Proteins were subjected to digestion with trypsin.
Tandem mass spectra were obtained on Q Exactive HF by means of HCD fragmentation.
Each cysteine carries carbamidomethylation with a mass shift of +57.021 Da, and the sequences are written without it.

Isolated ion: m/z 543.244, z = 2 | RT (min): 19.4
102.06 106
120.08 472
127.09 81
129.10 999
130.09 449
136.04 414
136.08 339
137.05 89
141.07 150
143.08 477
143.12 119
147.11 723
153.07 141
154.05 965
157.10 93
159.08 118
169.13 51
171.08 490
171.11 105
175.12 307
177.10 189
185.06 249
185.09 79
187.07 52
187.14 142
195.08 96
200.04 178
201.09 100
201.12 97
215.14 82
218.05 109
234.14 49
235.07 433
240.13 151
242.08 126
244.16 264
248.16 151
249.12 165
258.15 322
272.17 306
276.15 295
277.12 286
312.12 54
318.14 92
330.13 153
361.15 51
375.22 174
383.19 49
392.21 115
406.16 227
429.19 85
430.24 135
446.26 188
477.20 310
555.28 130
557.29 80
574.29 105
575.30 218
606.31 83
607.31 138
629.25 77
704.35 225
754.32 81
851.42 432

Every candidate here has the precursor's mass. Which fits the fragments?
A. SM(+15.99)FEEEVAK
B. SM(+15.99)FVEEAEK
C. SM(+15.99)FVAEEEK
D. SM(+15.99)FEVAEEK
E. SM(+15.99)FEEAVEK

E; SM(+15.99)FEEAVEK. Matches among the b and y ions: 6 for A, 5 for B, 5 for C, 6 for D and 8 for E.

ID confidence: 0.99
Ions assigned: 102.06 = imm(E), 120.08 = imm(F), 129.10 = y1-18, 130.09 = y1-17, 147.11 = y1, 171.08 = b2-64, 235.07 = b2, 258.15 = y2-18, 276.15 = y2, 312.12 = internal EEA-18, 318.14 = b3-64, 330.13 = internal EEA, 375.22 = y3, 406.16 = internal FEE, 446.26 = y4, 477.20 = internal FEEA, 557.29 = y5-18, 575.30 = y5, 704.35 = y6, 851.42 = y7